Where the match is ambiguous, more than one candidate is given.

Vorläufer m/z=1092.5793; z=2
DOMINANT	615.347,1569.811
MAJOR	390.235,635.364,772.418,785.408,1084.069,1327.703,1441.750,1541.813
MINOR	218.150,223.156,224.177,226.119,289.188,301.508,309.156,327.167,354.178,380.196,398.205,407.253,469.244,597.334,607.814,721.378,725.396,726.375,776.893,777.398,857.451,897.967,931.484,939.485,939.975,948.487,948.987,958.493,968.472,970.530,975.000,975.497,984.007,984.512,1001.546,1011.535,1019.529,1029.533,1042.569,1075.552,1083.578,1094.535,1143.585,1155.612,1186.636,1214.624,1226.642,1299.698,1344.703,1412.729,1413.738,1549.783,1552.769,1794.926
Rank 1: HIRVEHWANALNQPQTAAK
P(correct): 99%
Modified residues: none
Theoretical neutral mass: 2183.1348 Da
Intensity explained: 89%
Backbone bonds with an ion: 14 of 18
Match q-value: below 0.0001
Order not fixed by the main ion series: H1-R3, V4-E5, P14-Q15
Identified fragments:
615.347,y(6)
1569.811,b(13)
1084.069,precursor-17^2
1541.813,a(13)
1441.750,b(12)
785.408,b(13)^2
635.364,b(5)
772.418,b(6)
390.235,y(4)
1327.703,b(11)
1019.529,b(18)^2
1029.533,b(8)
984.512,b(17)^2+i
958.493,b(7)
226.119,QP internal
721.378,b(12)^2
309.156,PQT-18 internal
726.375,y(7)-17
975.497,b(17)-17^2
1083.578,precursor-18^2
970.530,y(9)
607.814,b(10)^2
327.167,PQT internal
857.451,y(8)
1214.624,b(10)
984.007,b(17)^2
939.485,b(16)-18^2
939.975,b(16)-17^2
948.987,b(16)^2+i
289.188,y(3)
1143.585,b(9)
218.150,y(2)
407.253,b(3)
975.000,b(17)-18^2
897.967,b(15)^2
1552.769,b(13)-17
469.244,PQTAA internal
1794.926,b(15)
1226.642,y(12)
777.398,b(13)-17^2+i
597.334,y(6)-18
1549.783,y(14)
398.205,PQTA internal
725.396,y(7)-18
948.487,b(16)^2
1413.738,y(13)+i
1001.546,a(8)
1412.729,y(13)
223.156,a(2)
776.893,b(13)-17^2
1155.612,y(11)
1011.535,b(8)-18
354.178,QPQ internal

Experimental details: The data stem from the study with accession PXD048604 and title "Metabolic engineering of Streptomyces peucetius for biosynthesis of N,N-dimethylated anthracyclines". The sample was obtained from Streptomyces peucetius subsp. caesius. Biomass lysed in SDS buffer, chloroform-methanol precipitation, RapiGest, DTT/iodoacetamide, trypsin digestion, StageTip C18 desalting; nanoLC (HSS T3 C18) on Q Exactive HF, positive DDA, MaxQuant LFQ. Proteolysis: trypsin. Mass spectrometer Q Exactive HF, fragmentation HCD.